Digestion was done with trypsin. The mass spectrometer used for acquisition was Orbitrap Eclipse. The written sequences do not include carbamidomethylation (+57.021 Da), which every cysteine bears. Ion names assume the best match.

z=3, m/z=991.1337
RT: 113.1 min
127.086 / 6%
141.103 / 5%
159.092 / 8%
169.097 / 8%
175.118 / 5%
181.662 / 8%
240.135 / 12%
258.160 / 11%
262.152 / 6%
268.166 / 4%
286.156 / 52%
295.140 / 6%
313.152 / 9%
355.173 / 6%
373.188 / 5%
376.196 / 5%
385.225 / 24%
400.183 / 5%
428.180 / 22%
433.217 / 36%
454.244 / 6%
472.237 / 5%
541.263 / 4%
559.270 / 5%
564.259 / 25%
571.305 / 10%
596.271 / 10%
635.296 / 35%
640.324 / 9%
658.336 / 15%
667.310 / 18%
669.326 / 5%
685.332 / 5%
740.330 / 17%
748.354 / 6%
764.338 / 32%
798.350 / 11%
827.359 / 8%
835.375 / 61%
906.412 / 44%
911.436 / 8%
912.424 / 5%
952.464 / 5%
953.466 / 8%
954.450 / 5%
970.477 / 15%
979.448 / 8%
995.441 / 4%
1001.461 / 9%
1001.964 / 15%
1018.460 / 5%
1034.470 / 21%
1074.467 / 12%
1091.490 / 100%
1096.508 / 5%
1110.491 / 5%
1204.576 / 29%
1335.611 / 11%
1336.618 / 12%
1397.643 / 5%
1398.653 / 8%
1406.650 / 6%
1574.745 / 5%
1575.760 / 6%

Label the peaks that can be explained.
[(175.118, "y1"), (262.152, "y2"), (376.196, "y3"), (433.217, "y4"), (564.259, "y5"), (635.296, "y6"), (764.338, "y7"), (835.375, "y8"), (906.412, "y9"), (1034.470, "y10"), (1091.490, "y11"), (1204.576, "y12"), (1335.611, "y13"), (1406.650, "y14"), (1574.745, "y16"), (1001.461, "y21++"), (286.156, "b2"), (385.225, "b3"), (571.305, "b4"), (658.336, "b5"), (970.477, "b8"), (1397.643, "b13"), (1074.467, "y11-NH3"), (640.324, "b5-H2O"), (952.464, "b8-H2O"), (258.160, "a2"), (141.103, "internal-PA-CO"), (169.097, "internal-PA"), (240.135, "internal-PAA"), (295.140, "internal-PTN-H2O"), (313.152, "internal-PTN"), (373.188, "internal-VWS"), (400.183, "internal-SPTN"), (428.180, "internal-PGASD"), (472.237, "internal-WVW"), (559.270, "internal-WVWS"), (159.092, "imm(W)"), (1001.964, "y21++ 13C"), (1336.618, "y13 13C"), (1398.653, "b13 13C"), (1575.760, "y16 13C")]

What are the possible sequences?
VWVWSPTNPGASDPAAMIGQAAEAMGNSR
Estimated confidence: secure